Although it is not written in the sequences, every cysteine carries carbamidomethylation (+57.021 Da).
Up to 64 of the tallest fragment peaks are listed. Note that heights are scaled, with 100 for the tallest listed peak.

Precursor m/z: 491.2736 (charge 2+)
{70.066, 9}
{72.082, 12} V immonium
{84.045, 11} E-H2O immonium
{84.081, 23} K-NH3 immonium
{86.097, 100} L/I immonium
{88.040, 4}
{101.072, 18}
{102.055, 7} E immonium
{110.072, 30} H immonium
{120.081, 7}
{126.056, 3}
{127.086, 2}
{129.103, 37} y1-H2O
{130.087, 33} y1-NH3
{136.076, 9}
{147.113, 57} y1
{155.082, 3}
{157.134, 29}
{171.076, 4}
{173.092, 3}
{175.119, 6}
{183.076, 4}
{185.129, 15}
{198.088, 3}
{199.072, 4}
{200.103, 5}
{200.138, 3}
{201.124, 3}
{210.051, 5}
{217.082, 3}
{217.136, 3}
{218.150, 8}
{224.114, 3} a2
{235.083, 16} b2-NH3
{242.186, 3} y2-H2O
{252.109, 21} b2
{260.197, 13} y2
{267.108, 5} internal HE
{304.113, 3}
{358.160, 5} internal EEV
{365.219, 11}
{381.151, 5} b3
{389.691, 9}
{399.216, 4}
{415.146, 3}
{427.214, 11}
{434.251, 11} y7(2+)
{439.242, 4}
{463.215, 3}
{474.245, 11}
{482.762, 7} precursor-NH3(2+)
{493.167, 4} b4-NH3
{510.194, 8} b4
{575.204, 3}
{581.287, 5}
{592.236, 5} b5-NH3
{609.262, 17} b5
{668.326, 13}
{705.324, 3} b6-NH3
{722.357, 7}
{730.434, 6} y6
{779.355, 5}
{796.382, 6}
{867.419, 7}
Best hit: NHEEVLLK, 0.99
Modified residues: none; Formula: C43H72N12O14; Calculated mass: 980.5291 Da; Precursor mass error: +3.6 ppm; Backbone bonds with an ion: 7 of 7; From protein: Sensitive to high expression protein 9, mitochondrial (C01H6.8, A5JYT3); Taxon: Caenorhabditis elegans
Further peaks fit a co-eluting peptide: LAQSSEFAK [z=2] - 185.129 b2, 218.150 y2, 365.219 y3, 668.326 y6, 796.382 y7, 867.419 y8

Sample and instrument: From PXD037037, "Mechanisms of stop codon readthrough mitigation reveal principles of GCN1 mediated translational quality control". Organisms in this study: Caenorhabditis elegans and Homo sapiens. The proteins underwent trypsin digestion. Instrument: Q Exactive HF (fragmentation by HCD).